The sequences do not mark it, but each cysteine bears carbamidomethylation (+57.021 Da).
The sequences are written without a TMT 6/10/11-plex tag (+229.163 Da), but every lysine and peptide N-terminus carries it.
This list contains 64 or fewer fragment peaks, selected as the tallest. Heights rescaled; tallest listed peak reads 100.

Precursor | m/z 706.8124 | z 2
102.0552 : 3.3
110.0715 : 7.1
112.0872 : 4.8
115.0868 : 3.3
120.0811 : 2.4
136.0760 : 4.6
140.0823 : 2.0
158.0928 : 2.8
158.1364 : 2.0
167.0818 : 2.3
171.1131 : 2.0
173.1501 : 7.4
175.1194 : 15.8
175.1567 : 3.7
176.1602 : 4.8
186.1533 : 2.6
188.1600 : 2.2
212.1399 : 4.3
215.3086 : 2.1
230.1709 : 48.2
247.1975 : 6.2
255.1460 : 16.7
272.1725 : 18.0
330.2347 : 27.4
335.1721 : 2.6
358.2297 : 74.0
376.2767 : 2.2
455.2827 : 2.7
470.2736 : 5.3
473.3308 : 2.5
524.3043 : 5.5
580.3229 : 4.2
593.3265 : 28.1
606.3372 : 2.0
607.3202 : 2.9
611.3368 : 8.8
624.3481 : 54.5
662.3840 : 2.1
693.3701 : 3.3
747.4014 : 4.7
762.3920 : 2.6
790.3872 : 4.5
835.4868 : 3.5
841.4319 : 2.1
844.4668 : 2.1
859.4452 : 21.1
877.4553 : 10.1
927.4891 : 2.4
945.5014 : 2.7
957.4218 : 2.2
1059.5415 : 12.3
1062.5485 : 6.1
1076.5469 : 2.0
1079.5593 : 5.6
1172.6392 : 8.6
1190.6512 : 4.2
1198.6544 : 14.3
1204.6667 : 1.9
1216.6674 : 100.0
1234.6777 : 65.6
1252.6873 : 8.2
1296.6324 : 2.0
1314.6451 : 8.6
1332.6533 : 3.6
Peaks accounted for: {"175.1194": "y1", "272.1725": "y2", "470.2736": "y4", "624.3481": "y6", "358.2297": "b1", "455.2827": "b2", "158.0928": "y1-NH3", "255.1460": "y2-NH3", "606.3372": "y6-H2O", "607.3202": "y6-NH3", "693.3701": "y7-H3PO4", "957.4218": "y9-H3PO4", "524.3043": "b3-H3PO4", "330.2347": "a1", "112.0872": "Imm-R-NH3", "230.1709": "cleaved tag"}
Candidate: QPS[+79.9663]S[+79.9663]PGPTPR
Conf.: near certain
Mods: phosphorylation on S3 and phosphorylation on S4 | Calculated monoisotopic mass: 1411.6101 Da | Mass error: +0.1 ppm | Cleavages seen: 6 of 9 | From protein: Alpha-1-syntrophin (SNTA1, Q13424) | Position in protein: 198-207 | Precursor neutral mass: 1411.610 Da | Residues the ladder does not order: P5-G6, P7-T8

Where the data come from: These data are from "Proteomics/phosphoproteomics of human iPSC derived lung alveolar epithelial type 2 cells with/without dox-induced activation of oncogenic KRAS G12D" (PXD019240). The sample derives from Homo sapiens. Proteins were digested with trypsin. These spectra were measured on Q Exactive HF-X. These are deconvoluted peaks, so an ion of higher charge, the precursor included, can appear at its 1+ m/z.